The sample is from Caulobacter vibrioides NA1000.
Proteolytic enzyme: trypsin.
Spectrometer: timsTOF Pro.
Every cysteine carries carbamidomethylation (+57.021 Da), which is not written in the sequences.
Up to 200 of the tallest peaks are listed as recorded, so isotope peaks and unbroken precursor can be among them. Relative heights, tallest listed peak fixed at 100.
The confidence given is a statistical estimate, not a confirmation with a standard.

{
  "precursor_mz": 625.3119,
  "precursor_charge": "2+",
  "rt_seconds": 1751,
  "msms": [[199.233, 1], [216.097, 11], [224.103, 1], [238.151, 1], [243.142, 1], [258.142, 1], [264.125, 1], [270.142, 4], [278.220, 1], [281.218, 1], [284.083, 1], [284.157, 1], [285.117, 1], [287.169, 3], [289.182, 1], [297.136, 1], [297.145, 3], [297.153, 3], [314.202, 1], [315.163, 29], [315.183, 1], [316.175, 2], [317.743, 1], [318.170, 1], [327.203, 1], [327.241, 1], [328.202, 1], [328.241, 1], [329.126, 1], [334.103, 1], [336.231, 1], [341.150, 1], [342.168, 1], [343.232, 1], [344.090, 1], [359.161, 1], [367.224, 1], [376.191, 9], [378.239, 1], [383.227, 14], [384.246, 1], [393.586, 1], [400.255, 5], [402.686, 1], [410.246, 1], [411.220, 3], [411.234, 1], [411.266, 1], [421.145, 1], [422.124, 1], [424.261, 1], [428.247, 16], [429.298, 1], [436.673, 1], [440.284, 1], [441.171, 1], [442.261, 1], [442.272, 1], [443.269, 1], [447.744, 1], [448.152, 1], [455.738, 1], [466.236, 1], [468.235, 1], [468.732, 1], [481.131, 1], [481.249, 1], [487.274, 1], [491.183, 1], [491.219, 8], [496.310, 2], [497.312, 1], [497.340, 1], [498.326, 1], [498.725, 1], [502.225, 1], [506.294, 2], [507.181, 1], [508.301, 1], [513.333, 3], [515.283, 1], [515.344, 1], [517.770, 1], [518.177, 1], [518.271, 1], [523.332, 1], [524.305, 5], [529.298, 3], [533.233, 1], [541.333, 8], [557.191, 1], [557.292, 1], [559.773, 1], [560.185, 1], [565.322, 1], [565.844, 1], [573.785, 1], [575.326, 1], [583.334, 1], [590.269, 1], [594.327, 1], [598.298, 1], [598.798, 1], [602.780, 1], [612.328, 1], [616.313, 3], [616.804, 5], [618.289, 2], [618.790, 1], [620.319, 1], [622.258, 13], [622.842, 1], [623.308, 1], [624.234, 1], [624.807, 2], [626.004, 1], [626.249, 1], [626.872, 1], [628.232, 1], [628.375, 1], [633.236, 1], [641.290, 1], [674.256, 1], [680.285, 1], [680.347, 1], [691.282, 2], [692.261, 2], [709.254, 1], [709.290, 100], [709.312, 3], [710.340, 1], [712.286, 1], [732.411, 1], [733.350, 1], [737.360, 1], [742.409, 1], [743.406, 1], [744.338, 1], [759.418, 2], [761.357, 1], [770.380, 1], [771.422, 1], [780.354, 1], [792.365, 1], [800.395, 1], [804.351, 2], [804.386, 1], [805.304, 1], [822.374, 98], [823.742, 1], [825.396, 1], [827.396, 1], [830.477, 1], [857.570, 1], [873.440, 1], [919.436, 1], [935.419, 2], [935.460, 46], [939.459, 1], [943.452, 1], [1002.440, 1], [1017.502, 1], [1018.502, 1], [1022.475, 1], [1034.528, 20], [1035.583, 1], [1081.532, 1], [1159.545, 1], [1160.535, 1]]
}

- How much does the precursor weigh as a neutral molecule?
  Neutral mass: 1248.609 Da; formula: (m/z − 1.00728) × 2.

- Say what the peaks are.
  y3 376.191
y4 491.219
y5 622.258
y6 709.290
y7 822.374
y8 935.460
y8^2 468.235
y9 1034.528
y9^2 517.770
b2 216.097
b3 315.163
b4 428.247
b5 541.333
y3-NH3 359.161
y6-H2O 691.282
y6-NH3 692.261
y7-H2O^2 402.686
y9-NH3 1017.502
b3-H2O 297.153
b4-NH3 411.220
b5-NH3 524.305
a3 287.169
a4 400.255
p-H2O^2 616.313
p-NH3^2 616.804
internal NVI 327.203
internal SMD 334.103
internal NVIL 440.284
y9^2+i 518.271
y9-NH3+i 1018.502

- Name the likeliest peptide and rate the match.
  TNVILSMDNSR (0.99)

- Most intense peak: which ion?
  m/z 709.290 is labelled y6, which refers to the last 6 residues (SMDNSR), charge 1+.

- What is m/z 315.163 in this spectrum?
  m/z 315.163 is labelled b3, which refers to the first 3 residues (TNV), charge 1+.

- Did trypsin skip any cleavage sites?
  No missed sites.

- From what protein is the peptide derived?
  Keratin, type II cytoskeletal 2 epidermal (KRT2, P35908, Homo sapiens), residues 331 to 341.